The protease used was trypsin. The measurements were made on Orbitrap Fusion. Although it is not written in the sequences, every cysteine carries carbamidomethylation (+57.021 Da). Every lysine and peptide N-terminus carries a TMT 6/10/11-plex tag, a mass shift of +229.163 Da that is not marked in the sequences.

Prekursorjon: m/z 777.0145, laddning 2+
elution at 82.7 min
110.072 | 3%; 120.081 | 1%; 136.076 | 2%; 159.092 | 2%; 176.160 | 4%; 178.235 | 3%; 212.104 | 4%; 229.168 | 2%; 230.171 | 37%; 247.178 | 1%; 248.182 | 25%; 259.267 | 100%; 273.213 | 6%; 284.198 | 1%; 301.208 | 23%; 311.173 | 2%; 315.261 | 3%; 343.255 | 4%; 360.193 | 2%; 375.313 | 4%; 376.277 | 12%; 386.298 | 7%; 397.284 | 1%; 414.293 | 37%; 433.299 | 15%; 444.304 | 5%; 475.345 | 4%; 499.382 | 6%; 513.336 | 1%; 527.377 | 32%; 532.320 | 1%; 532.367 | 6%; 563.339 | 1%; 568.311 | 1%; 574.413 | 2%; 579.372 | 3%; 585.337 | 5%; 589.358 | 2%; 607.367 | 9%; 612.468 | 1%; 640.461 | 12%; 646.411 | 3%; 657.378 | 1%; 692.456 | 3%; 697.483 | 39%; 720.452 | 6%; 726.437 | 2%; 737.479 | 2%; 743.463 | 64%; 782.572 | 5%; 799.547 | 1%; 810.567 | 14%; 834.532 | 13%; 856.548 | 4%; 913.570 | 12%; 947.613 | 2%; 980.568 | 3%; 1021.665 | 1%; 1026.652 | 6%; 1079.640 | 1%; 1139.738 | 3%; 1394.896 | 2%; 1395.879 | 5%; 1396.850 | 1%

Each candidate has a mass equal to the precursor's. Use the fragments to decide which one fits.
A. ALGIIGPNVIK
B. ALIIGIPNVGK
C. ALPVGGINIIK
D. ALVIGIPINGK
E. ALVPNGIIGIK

(B)
b and y ions matched to peaks: 6 for A, 16 for B, 4 for C, 5 for D and 4 for E.

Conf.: 99%
Identified fragments:
  376.28 y1
  433.30 y2
  532.37 y3
  646.41 y4
  743.46 y5
  856.55 y6
  913.57 y7
  1026.65 y8
  1139.74 y9
  301.21 b1
  414.29 b2
  527.38 b3
  640.46 b4
  697.48 b5
  810.57 b6
  1021.67 b8
  726.44 y5-NH3
  273.21 a1
  386.30 a2
  499.38 a3
  612.47 a4
  782.57 a6
  212.10 internal PN
  284.20 internal IIG
  311.17 internal PNV
  397.28 internal LIIG
  230.17 intact tag